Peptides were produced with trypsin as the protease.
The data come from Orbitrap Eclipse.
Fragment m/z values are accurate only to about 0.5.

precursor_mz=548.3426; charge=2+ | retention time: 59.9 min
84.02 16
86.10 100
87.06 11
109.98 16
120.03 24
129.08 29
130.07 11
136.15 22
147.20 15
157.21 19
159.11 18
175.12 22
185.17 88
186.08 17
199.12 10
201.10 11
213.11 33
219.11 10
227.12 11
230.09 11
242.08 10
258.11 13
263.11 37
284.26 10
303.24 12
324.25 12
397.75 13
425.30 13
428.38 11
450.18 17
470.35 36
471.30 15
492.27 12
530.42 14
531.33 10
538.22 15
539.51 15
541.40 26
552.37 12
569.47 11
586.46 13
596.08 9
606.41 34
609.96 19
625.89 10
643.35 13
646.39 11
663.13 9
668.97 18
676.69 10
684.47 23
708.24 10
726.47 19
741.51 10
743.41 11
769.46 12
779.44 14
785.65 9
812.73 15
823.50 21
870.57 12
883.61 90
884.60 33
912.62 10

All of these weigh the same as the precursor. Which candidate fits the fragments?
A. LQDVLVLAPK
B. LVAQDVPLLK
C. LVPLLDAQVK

Select B (LVAQDVPLLK). b and y ion matches: 5 for A, 10 for B and 4 for C.

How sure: near certain
Peak assignments: y1-H2O (129.08), y1 (147.20), a2 (185.17), b2 (213.11), b3 (284.26), y4 (470.35), y4 M+1 (471.30), p-H2O²⁺ (539.51), y5 (569.47), y6 (684.47), y8 (883.61), y8 M+1 (884.60)